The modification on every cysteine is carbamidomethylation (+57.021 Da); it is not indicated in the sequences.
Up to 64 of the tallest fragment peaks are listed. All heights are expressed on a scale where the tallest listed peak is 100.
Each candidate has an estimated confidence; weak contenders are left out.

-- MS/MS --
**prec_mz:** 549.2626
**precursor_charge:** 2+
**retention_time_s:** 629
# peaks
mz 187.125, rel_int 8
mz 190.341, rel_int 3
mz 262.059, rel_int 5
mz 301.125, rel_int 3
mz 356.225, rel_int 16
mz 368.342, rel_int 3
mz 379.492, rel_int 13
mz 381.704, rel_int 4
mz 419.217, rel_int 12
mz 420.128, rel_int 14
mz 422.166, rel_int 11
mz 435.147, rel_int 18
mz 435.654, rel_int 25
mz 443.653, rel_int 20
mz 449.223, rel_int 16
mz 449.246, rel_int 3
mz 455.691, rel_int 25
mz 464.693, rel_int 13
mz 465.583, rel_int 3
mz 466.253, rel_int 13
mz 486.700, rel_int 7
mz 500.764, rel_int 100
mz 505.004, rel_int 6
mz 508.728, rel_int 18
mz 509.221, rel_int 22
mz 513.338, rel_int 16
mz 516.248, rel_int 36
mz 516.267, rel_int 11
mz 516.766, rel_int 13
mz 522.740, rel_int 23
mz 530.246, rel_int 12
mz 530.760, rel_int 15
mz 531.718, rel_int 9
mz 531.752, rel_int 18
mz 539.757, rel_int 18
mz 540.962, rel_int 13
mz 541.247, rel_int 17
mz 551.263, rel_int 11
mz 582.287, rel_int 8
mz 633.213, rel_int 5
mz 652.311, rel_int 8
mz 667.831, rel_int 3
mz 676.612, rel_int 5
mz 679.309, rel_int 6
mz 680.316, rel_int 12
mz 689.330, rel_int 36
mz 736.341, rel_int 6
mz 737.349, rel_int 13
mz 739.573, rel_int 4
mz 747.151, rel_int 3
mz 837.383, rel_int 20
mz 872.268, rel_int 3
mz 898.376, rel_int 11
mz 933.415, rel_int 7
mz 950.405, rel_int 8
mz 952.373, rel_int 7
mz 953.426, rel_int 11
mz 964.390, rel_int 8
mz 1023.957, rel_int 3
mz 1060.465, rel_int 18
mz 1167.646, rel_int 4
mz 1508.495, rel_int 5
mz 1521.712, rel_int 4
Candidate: TREEYGTNK
Probability: 0.90
Mods: none
Elemental formula: C45H72N14O18
Calculated mass: 1096.5149 Da
Precursor mass error: -3.9 ppm
Intensity explained: 12%
Cleavages seen: 4 of 8
Stretches of unproven order: T1-E4, N8-K9
Fragment assignments: 516.25 (b4); 837.38 (b7); 419.22 (y4); 582.29 (y5); 933.42 (b8-H2O); 679.31 (b5); 736.34 (b6)

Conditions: Organism: Candidatus Lokiarchaeum ossiferum. Conditions of this sample: material: formaldehyde-crosslinked cell lysate; treatment: IgG beads (control); extract: immunoprecipitation, on-bead digest. Digestion protease: trypsin. Instrument used: timsTOF HT.